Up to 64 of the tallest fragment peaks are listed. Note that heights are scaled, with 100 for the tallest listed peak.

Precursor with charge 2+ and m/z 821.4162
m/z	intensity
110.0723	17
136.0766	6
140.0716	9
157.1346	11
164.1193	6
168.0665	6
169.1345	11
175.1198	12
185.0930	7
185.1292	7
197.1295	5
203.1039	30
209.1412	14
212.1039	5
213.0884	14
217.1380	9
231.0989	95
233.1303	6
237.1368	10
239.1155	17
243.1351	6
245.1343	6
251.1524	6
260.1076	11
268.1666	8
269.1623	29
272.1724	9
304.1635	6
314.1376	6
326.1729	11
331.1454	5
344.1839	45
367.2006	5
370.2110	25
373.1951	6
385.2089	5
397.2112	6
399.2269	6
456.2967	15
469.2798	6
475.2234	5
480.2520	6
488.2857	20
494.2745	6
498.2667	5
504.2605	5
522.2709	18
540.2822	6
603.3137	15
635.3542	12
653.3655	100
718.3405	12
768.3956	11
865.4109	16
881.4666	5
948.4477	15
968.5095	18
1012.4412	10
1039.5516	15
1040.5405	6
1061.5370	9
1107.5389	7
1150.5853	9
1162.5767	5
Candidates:
1. TELMQASLDPSVTHL 0.99
Chemical formula: C70H116N18O25S
Mass error: +6.0 ppm
Protein: Alkaline phosphatase, placental type (ALPP, P05187)
Position in protein: 273-287
Species: Homo sapiens
Neutral mass: 1640.818 Da
Order taken from the database: T1-E2, S7-L8, P10-S11, H14-L15
Ion assignments: 110.0723 imm(H), 185.0930 PS internal, 203.1039 a2+, 213.0884 b2-H2O+, 217.1380 LM-CO internal, 231.0989 b2+, 239.1155 TH internal, 243.1351 EL internal, 245.1343 LM internal, 251.1524 y2-H2O+, 260.1076 MQ internal, 269.1623 y2+, 326.1729 b3-H2O+, 331.1454 MQA internal, 344.1839 b3+, 370.2110 y3+, 373.1951 LMQ internal, 385.2089 PSVT internal, 469.2798 y4+, 475.2234 b4+, 522.2709 PSVTH internal, 635.3542 y6-H2O+, 653.3655 y6+, 768.3956 y7+, 968.5095 y9+, 1039.5516 y10+, 1150.5853 y11-NH3+
Another precursor seems to contribute: ALTETIM(ox)FDDAIER/2 at m/z 820.89, with 175.1198 y1+, 185.1292 b2+, 304.1635 y2+, 488.2857 y4+, 603.3137 y5+, 718.3405 y6+, 865.4109 y7+, 1012.4412 y8+

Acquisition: Sample species: Homo sapiens. Fragmentation = HCD.